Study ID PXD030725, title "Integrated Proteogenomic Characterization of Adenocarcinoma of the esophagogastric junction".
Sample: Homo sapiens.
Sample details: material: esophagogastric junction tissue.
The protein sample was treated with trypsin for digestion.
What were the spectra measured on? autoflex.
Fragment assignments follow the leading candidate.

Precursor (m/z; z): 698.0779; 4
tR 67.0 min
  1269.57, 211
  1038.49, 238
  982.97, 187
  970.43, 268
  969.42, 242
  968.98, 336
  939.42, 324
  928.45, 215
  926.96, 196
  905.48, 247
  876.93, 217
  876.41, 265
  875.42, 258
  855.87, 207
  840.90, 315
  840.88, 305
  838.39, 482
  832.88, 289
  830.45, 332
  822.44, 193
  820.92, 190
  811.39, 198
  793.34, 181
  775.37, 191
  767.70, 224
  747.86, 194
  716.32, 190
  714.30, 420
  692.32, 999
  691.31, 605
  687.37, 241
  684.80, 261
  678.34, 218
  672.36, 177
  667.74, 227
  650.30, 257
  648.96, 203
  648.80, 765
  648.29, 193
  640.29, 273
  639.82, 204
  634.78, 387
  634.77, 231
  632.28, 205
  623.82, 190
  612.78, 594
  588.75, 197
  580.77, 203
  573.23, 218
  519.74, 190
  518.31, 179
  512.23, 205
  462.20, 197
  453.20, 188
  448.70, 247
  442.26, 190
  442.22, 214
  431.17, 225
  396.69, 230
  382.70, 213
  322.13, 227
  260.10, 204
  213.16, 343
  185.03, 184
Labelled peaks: y3 453.20 | y5 691.31 | y6 838.39 | y7 969.42 | y10++ 634.78 | y12++ 747.86 | y14++ 840.90 | y15++ 876.41 | b5++ 322.13 | b6 714.30 | b8 939.42 | b9 1038.49 | b9++ 519.74 | b11++ 612.78 | b12++ 648.29 | b7-H2O 793.34 | b8-CH4SO 875.42
Best hit: M(ox)NLMHAPQVADAILGNQMFTHYDR
Confidence: uncertain
Runners-up: MNLM(ox)HAPQVADAILGNQMFTHYDR (uncertain)
Same sequence; the site is what is uncertain.
Taxon: Homo sapiens; Observed mass: 2788.282 Da